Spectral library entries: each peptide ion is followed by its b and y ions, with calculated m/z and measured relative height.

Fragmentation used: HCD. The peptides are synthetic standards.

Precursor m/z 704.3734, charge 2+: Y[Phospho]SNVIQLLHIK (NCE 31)
147.113 / 11 y1
260.197 / 13 y2
331.069 / 52 b2
397.256 / 38 y3
432.787 / 3 y7^2+
445.112 / 28 b3
482.321 / 1 y8^2+
510.340 / 23 y4
539.343 / 8 y9^2+
544.180 / 68 b4
582.859 / 7 y10^2+
623.424 / 29 y5
657.264 / 8 b5
751.482 / 60 y6
785.323 / 3 b6
864.567 / 100 y7
898.407 / 4 b7
963.635 / 20 y8
1011.491 / 2 b8
1077.678 / 9 y9
1148.550 / 4 b9
1164.710 / 1 y10
1261.634 / 3 b10

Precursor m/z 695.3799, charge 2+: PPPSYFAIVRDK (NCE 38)
147.113 / 3 y1
195.113 / 17 b2
262.140 / 3 y2
418.241 / 4 y3
424.753 / 2 y7^2+
506.285 / 3 y8^2+
517.309 / 9 y4
542.261 / 1 b5
549.801 / 4 y9^2+
598.327 / 33 y10^2+
630.393 / 14 y5
646.854 / 79 y11^2+
701.430 / 32 y6
760.366 / 1 b7
848.499 / 35 y7
1011.562 / 23 y8
1098.594 / 38 y9
1195.647 / 100 y10
1292.700 / 15 y11

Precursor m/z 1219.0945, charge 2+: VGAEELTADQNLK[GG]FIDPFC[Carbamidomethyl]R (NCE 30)
157.097 / 1 b2
175.119 / 3 y1
228.134 / 2 b3
335.150 / 3 y2
357.177 / 3 b4
482.218 / 3 y3
486.219 / 7 b5
579.271 / 100 y4
599.304 / 6 b6
694.298 / 26 y5
700.351 / 3 b7
771.388 / 2 b8
807.382 / 11 y6
886.415 / 4 b9
954.450 / 34 y7
976.488 / 3 y15^2+
1014.474 / 3 b10
1041.010 / 2 y16^2+
1128.517 / 5 b11
1196.588 / 16 y8
1241.601 / 5 b12
1309.672 / 7 y9
1423.715 / 9 y10
1483.739 / 5 b13
1551.774 / 8 y11
1630.807 / 2 b14
1666.801 / 10 y12
1737.838 / 8 y13
1743.891 / 2 b15
1838.885 / 7 y14
1858.918 / 3 b16
1951.969 / 2 y15

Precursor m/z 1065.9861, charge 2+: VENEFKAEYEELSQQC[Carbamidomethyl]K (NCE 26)
307.143 / 52 y2
343.161 / 15 b3
435.202 / 18 y3
472.204 / 24 b4
563.261 / 21 y4
619.272 / 30 b5
650.293 / 42 y5
763.377 / 27 y6
818.404 / 39 b7
830.388 / 27 y13^2+
892.419 / 36 y7
894.909 / 24 y14^2+
947.447 / 33 b8
951.931 / 91 y15^2+
1016.452 / 15 y16^2+
1021.462 / 24 y8
1110.510 / 12 b9
1184.525 / 55 y9
1239.553 / 18 b10
1313.568 / 52 y10
1368.595 / 21 b11
1384.605 / 100 y11
1481.679 / 24 b12
1512.700 / 55 y12
1568.712 / 12 b13
1659.768 / 42 y13
1696.770 / 15 b14
1824.829 / 12 b15

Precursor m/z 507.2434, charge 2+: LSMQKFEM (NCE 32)
150.058 / 87 y1
201.123 / 84 b2
279.101 / 4 y2
407.185 / 11 y6^2+
426.169 / 5 y3
460.222 / 9 b4
554.264 / 100 y4
588.317 / 5 b5
682.323 / 63 y5
735.386 / 22 b6
813.363 / 48 y6
864.428 / 14 b7
900.395 / 78 y7

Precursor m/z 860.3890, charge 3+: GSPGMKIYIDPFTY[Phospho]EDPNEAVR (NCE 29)
145.061 / 2 b2
175.119 / 13 y1
274.187 / 4 y2
343.185 / 8 y6^2+
345.224 / 10 y3
430.175 / 4 b5
474.267 / 6 y4
531.768 / 2 b10^2+
558.270 / 3 b6
580.294 / 6 b11^2+
588.310 / 4 y5
637.258 / 33 y10^2+
653.829 / 2 b12^2+
671.354 / 12 b7
685.363 / 100 y6
704.352 / 4 b13^2+
710.793 / 5 y11^2+
759.319 / 55 y12^2+
800.390 / 39 y7
816.833 / 8 y13^2+
834.418 / 8 b8
929.432 / 30 y8
947.502 / 15 b9
1062.529 / 47 b10
1172.462 / 23 y9
1273.510 / 25 y10
1306.650 / 11 b12
1420.578 / 3 y11
1517.631 / 3 y12

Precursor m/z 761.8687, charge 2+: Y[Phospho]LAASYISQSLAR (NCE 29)
175.119 / 7 y1
246.156 / 7 y2
357.121 / 70 b2
359.240 / 4 y3
428.158 / 61 b3
446.272 / 13 y4
499.195 / 10 b4
574.331 / 11 y5
586.227 / 4 b5
661.363 / 69 y6
749.291 / 6 b6
774.447 / 49 y7
862.375 / 3 b7
937.510 / 48 y8
1024.542 / 100 y9
1095.579 / 65 y10
1166.616 / 43 y11

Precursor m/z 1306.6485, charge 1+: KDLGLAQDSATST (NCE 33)
244.129 / 24 b2
308.145 / 3 y3
357.213 / 21 b3
414.235 / 17 b4
527.319 / 56 b5
598.356 / 69 b6
726.414 / 49 b7
780.337 / 11 y8
841.441 / 100 b8
893.421 / 4 y9
928.473 / 24 b9
950.443 / 4 y10
999.511 / 47 b10
1063.527 / 3 y11
1100.558 / 34 b11
1187.590 / 16 b12